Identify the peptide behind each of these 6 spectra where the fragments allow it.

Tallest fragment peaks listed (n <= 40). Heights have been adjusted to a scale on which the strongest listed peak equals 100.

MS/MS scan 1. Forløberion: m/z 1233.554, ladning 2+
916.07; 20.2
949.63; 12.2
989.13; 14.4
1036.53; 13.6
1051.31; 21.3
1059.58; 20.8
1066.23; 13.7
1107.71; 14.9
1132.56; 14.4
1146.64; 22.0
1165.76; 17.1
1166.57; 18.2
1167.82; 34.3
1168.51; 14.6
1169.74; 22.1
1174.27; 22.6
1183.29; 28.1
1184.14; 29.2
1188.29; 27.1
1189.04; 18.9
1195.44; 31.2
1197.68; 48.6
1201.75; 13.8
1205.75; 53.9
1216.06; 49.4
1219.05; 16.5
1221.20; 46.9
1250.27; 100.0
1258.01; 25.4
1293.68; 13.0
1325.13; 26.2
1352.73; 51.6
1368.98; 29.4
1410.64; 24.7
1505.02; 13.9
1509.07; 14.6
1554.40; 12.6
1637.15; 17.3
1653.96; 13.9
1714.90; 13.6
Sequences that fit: no confident match

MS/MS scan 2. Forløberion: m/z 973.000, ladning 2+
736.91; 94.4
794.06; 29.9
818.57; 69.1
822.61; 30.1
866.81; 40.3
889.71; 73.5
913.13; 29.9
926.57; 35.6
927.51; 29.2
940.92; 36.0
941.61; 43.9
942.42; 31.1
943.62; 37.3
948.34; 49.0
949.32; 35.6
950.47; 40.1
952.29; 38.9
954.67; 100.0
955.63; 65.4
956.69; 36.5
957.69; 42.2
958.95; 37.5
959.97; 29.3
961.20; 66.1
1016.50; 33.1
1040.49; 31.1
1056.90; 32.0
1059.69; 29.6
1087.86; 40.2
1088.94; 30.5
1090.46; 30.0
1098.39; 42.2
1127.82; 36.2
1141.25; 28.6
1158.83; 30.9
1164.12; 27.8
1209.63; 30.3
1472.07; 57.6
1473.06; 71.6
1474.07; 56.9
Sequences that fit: no peptide assigned

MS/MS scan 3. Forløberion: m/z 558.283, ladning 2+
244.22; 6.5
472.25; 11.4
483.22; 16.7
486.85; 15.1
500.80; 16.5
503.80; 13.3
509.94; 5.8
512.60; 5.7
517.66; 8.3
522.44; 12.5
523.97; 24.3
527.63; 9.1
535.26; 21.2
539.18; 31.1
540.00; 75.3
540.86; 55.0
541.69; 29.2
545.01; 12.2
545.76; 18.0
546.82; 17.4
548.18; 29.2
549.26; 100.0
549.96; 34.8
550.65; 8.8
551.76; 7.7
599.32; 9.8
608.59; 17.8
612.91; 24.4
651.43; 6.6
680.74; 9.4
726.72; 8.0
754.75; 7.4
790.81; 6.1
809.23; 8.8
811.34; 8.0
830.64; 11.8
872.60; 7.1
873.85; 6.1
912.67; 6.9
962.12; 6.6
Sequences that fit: no peptide assigned

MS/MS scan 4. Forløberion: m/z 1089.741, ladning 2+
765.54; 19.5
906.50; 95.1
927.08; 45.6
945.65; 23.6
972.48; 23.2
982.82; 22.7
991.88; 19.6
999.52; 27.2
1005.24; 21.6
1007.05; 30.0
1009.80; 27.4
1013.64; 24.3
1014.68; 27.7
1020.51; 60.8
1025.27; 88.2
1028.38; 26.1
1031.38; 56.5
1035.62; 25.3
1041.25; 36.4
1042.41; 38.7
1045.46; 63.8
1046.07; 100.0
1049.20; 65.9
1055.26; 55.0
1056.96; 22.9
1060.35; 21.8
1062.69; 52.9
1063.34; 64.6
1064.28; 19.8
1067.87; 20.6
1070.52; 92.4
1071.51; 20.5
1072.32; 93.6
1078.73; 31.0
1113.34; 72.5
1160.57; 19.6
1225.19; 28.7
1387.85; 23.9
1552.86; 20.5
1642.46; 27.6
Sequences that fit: no reliable match

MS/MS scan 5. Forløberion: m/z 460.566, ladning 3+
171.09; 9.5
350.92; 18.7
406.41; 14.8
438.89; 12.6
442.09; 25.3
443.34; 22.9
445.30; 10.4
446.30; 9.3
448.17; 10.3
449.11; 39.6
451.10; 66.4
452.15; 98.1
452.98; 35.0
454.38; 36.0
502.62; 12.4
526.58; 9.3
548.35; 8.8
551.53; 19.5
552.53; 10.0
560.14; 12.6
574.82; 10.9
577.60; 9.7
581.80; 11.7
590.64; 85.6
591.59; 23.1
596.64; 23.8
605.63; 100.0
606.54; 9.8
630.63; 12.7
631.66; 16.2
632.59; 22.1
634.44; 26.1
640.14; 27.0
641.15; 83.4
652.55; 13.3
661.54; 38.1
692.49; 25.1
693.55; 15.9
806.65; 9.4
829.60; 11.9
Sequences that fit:
1. VAAHWYTVNYR (confidence 0.65)
2. none of these (confidence 0.35)
Identified fragments:
171.09; 9.5 b2
350.92; 18.7 ?
406.41; 14.8 b7-18^2+
438.89; 12.6 ?
442.09; 25.3 ?
443.34; 22.9 ?
445.30; 10.4 ?
446.30; 9.3 ?
448.17; 10.3 ?
449.11; 39.6 ?
451.10; 66.4 ?
452.15; 98.1 y3
452.98; 35.0 y3 M+1
454.38; 36.0 ?
502.62; 12.4 ?
526.58; 9.3 ?
548.35; 8.8 ?
551.53; 19.5 y4
552.53; 10.0 ?
560.14; 12.6 ?
574.82; 10.9 ?
577.60; 9.7 ?
581.80; 11.7 ?
590.64; 85.6 ?
591.59; 23.1 ?
596.64; 23.8 ?
605.63; 100.0 y9^2+
606.54; 9.8 ?
630.63; 12.7 ?
631.66; 16.2 ?
632.59; 22.1 ?
634.44; 26.1 ?
640.14; 27.0 ?
641.15; 83.4 y10^2+
652.55; 13.3 y5
661.54; 38.1 ?
692.49; 25.1 ?
693.55; 15.9 ?
806.65; 9.4 ?
829.60; 11.9 b7

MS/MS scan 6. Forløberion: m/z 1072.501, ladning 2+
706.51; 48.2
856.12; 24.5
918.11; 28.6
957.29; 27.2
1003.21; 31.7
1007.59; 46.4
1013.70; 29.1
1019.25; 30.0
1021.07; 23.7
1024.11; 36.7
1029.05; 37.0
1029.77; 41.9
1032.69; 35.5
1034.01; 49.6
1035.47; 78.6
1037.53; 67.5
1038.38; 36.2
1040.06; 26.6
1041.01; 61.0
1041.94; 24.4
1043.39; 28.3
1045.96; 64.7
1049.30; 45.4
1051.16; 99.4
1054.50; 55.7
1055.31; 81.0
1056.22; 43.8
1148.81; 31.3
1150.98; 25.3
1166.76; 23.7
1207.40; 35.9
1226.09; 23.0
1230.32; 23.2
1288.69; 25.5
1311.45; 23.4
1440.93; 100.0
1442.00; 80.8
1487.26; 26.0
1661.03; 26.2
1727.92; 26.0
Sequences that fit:
1. ESISEGTPETDVNNGEPVAAK (confidence 0.50)
2. none of these (confidence 0.50)
Identified fragments:
706.51; 48.2 ?
856.12; 24.5 ?
918.11; 28.6 ?
957.29; 27.2 ?
1003.21; 31.7 ?
1007.59; 46.4 ?
1013.70; 29.1 ?
1019.25; 30.0 ?
1021.07; 23.7 ?
1024.11; 36.7 ?
1029.05; 37.0 ?
1029.77; 41.9 ?
1032.69; 35.5 ?
1034.01; 49.6 ?
1035.47; 78.6 ?
1037.53; 67.5 ?
1038.38; 36.2 ?
1040.06; 26.6 ?
1041.01; 61.0 ?
1041.94; 24.4 ?
1043.39; 28.3 ?
1045.96; 64.7 ?
1049.30; 45.4 ?
1051.16; 99.4 ?
1054.50; 55.7 ?
1055.31; 81.0 ?
1056.22; 43.8 ?
1148.81; 31.3 ?
1150.98; 25.3 ?
1166.76; 23.7 ?
1207.40; 35.9 ?
1226.09; 23.0 ?
1230.32; 23.2 ?
1288.69; 25.5 ?
1311.45; 23.4 ?
1440.93; 100.0 y14
1442.00; 80.8 y14 M+1
1487.26; 26.0 ?
1661.03; 26.2 ?
1727.92; 26.0 y17

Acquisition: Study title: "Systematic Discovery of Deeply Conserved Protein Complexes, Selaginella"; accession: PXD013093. Organism of origin: Selaginella moellendorffii. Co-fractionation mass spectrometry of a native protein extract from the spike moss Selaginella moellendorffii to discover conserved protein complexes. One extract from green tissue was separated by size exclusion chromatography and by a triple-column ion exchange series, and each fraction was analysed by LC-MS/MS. Proteolysis was carried out with trypsin. Acquisition instrument: Orbitrap Fusion Lumos. Fragment m/z values are accurate only to about 0.5.